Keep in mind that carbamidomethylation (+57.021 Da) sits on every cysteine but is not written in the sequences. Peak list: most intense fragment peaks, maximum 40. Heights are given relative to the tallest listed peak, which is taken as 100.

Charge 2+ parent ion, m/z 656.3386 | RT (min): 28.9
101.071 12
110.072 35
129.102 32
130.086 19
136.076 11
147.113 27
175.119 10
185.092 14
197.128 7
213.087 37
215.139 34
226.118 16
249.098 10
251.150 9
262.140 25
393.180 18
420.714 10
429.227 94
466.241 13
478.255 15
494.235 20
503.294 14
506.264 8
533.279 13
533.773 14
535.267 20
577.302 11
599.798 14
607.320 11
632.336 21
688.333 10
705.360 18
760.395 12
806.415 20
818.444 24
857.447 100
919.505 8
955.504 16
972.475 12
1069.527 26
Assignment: IDQHIQALMDK
Assignment confidence: 99%
Formula: C56H94N16O18S; Calculated monoisotopic mass: 1310.6653 Da; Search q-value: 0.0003; Neutral mass: 1310.663 Da; Residues whose order the peaks leave open: D2-Q3
Fragment assignments: 101.071: immonium Q | 110.072: immonium H | 129.102: y1-H2O | 130.086: y1-NH3 | 147.113: y1 | 262.140: y2 | 393.180: y3 | 466.241: a4 | 478.255: y8++ | 494.235: b4 | 506.264: y4 | 533.279: y9-H2O++ | 533.773: y9-NH3++ | 577.302: y5 | 599.798: y10++ | 607.320: b5 | 688.333: y6-NH3 | 705.360: y6 | 806.415: b7 | 818.444: y7 | 919.505: b8 | 955.504: y8

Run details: Digestion was done with trypsin. Measured on Q Exactive HF-X.